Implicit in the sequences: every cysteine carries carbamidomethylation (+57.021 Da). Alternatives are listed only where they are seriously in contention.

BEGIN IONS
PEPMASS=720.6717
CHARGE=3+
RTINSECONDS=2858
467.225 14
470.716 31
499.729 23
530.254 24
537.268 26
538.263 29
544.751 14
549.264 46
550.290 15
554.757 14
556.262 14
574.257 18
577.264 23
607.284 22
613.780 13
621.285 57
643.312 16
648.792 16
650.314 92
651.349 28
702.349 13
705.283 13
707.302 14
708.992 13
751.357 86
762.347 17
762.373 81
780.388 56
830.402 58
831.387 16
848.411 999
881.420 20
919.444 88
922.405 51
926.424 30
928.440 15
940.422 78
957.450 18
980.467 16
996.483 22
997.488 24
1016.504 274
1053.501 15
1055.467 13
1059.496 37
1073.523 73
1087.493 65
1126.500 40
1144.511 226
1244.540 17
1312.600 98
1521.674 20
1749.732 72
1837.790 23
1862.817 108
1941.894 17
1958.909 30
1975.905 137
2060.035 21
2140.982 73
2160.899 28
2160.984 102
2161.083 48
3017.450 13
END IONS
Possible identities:
#1 EALSHLECFGPAPTTTSADR (0.99)
Chemical formula: C91H142N26O33S
Theoretical neutral mass: 2158.9953 Da
Intensity explained: 70%
Bonds covered: 12 of 19
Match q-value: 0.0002
Neutral mass: 2158.993 Da
Order taken from the database: E1-A2, L3-H5, T16-R20
Peak labels:
ion	m/z
y5	549.26
y6 +T	650.31
y7 +T	751.36
y8 +P	848.41
y9 +A	919.44
y10 +P	1016.50
y11 +G	1073.52
y11²⁺	537.27
y18²⁺	980.47
b5	538.26
b6 +L	651.35
b7 +E	780.39
b8 +C	940.42
b8²⁺	470.72
b9 +F	1087.49
b10 +G	1144.51
b11²⁺ +P	621.29
b12 +A	1312.60
y8-H2O	830.40
y8-NH3	831.39
b7-H2O	762.37
b8-H2O	922.41
b10-H2O	1126.50
a9	1059.50
int SHLE	467.23

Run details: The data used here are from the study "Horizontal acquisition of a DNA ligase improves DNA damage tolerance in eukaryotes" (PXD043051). The sample comes from Adineta vaga. The sample: material: whole animal soluble protein extract. The protease here was trypsin. Acquired on timsTOF Pro.